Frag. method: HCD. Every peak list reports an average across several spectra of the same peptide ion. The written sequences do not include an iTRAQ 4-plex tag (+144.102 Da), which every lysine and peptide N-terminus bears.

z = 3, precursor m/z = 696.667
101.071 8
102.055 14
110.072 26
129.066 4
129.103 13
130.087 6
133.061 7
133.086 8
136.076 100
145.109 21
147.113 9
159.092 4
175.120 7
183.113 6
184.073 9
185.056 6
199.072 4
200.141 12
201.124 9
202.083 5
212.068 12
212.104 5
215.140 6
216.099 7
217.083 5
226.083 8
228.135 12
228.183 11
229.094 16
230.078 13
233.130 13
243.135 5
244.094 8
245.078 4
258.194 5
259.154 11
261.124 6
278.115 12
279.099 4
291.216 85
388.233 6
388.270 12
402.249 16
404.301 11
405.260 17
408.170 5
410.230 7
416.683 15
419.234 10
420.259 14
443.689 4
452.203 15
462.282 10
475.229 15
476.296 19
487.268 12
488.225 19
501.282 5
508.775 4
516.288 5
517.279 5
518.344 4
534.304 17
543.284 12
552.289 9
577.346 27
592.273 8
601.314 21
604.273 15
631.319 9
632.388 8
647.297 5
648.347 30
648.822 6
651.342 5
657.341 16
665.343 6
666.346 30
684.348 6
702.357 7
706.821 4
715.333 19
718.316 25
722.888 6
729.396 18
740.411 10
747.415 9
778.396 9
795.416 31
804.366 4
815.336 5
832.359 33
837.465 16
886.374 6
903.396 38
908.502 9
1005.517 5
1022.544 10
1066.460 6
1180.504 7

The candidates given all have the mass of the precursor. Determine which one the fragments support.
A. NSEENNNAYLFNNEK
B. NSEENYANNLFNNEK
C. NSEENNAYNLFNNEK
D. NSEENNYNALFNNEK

Candidate C: NSEENNAYNLFNNEK.

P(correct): 99%
Peak annotations: 291.216 = y(1), 420.259 = y(2), 534.304 = y(3), 648.347 = y(4), 795.416 = y(5), 908.502 = y(6), 1022.544 = y(7), 259.154 = b(1), 475.229 = b(3), 604.273 = b(4), 718.316 = b(5), 832.359 = b(6), 903.396 = b(7), 1066.460 = b(8), 1180.504 = b(9), 402.249 = y(2)-H2O, 516.288 = y(3)-H2O, 517.279 = y(3)-NH3, 631.319 = y(4)-NH3, 778.396 = y(5)-NH3, 1005.517 = y(7)-NH3, 815.336 = b(6)-NH3, 886.374 = b(7)-NH3, 804.366 = a(6), 199.072 = internal SE-H2O, 200.141 = internal NL-CO, 216.099 = internal EN-CO, 217.083 = internal SE, 226.083 = internal EN-H2O, 228.135 = internal NL, 229.094 = internal NN, 244.094 = internal EN, 278.115 = internal YN, 102.055 = immonium E, 136.076 = immonium Y, 145.109 = intact tag